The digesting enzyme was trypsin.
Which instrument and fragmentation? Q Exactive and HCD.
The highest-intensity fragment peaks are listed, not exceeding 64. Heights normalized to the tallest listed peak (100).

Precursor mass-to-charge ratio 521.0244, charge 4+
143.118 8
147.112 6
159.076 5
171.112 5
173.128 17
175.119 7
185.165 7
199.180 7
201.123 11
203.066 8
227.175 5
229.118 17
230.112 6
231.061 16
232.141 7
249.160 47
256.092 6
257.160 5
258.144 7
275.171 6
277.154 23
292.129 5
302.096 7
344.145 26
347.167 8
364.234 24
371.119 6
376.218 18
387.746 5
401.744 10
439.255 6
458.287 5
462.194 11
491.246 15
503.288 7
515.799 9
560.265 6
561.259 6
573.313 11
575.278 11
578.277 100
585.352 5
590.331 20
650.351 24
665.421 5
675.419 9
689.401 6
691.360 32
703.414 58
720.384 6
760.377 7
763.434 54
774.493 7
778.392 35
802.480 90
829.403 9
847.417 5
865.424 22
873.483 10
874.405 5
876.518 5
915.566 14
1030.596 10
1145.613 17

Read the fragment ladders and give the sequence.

Taking the precursor at m/z 521.0244 with its charge of 4+, we get a neutral mass of 2080.068 Da.

y ladder as read from the C-terminus, with water plus a proton (19.018) as the base:
y1 147.112: +128.094 = K
y2 275.171: +128.059 = Q
y3 376.218: +101.047 = T
y4 491.246: +115.028 = D
y5 578.277: +87.031 = S
y6 691.360: +113.083 = L/I
y7 778.392: +87.032 = S
y8 865.424: +87.032 = S
Intact peptide (MH+) less the final y ion: 1215.65 = a gap that this step does not resolve

b series, N-terminal end first, starting from the mass of a proton (1.007):
b2 227.175: +226.168 = maybe L/I + L/I
b3 364.234: +137.059 = H
b5 590.331: +226.097 = a mass that would fit E + P
b6 703.414: +113.083 = L/I
b7 802.480: +99.066 = V
b8 915.566: +113.086 = L/I
b9 1030.596: +115.030 = D
b10 1145.613: +115.017 = D

b 1145.613 plus y 865.424 differs from the neutral mass plus two protons by 71.05 = A

Combined: [226.168 Da]H[226.097 Da]LVLDDASSLSDTQK. These steps give only the mass of each gap. Leu and Ile weigh the same, so both are written L.

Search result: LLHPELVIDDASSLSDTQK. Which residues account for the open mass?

226.168 Da is LL, whose residues add up to 226.168.
226.097 Da is PE, whose residues add up to 226.095.
The whole peptide comes to 2080.069 Da, against 2080.068 measured.

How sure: high
Marked peaks: {"y1": 147.112, "int(AS)": 159.076, "int(SL-CO)": 173.128, "a2": 199.180, "int(SL)": 201.123, "int(SD)": 203.066, "b2": 227.175, "int(ID)": 229.118, "int(TQ)": 230.112, "int(DD)": 231.061, "y2-H2O": 257.160, "y2-NH3": 258.144, "y2": 275.171, "int(DDA)": 302.096, "int(IDD)": 344.145, "b3": 364.234, "y3": 376.218, "b7(2+)": 401.744, "int(PELV)": 439.255, "b8(2+)": 458.287, "y4": 491.246, "b9(2+)": 515.799, "y5-H2O": 560.265, "b10(2+)": 573.313, "y5": 578.277, "b5": 590.331, "a6": 675.419, "y6": 691.360, "b6": 703.414, "y7-H2O": 760.377, "y7": 778.392, "b7": 802.480, "y8-H2O": 847.417, "y8": 865.424, "b8": 915.566, "b9": 1030.596, "b10": 1145.613}